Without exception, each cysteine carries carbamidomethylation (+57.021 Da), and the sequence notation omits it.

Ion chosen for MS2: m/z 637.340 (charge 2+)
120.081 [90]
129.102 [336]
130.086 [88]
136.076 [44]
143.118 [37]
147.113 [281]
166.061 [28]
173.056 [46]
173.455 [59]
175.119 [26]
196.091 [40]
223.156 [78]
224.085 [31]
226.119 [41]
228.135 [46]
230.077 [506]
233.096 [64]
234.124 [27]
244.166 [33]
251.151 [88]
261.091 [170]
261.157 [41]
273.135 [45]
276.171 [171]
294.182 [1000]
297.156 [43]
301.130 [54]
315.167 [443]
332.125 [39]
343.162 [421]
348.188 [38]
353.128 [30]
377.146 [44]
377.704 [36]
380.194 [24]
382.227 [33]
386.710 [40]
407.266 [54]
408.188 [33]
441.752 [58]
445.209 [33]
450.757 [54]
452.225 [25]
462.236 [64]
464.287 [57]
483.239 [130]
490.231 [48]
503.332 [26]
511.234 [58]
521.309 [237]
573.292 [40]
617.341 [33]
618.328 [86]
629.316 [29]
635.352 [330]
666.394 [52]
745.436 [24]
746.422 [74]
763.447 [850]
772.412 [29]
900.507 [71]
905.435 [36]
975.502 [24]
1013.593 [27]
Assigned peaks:
- 129.102: y1-H2O
- 130.086: y1-NH3
- 136.076: imm(Y)
- 147.113: y1
- 233.096: a2
- 261.091: b2
- 380.194: int. ELH
- 382.227: y6²⁺
- 441.752: y7-H2O²⁺
- 450.757: y7²⁺
- 483.239: a4
- 503.332: y4
- 511.234: b4
- 617.341: int. PYTVR
- 666.394: y5
- 745.436: y6-H2O
- 746.422: y6-NH3
- 763.447: y6
- 900.507: y7
- 1013.593: y8
Proposed peptide: MELHPYTVRK (confidence 0.99)
Molecular formula: C57H92N16O15S; Calculated monoisotopic mass: 1272.6649 Da; Bond coverage: 6 of 9; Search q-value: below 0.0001; Protein's organism: Fusobacterium nucleatum; Stretches of unproven order: M1-E2, T7-R9

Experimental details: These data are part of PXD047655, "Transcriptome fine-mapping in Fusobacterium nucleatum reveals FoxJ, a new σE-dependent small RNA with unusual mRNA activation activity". The sample derives from Fusobacterium nucleatum subsp. nucleatum ATCC 23726. Sample conditions: strain: ATCC 23726; material: cells; genome: NZ_CP028109.1. The peptides come from proteins digested with trypsin. Note that the data were acquired on Orbitrap Fusion with HCD fragmentation.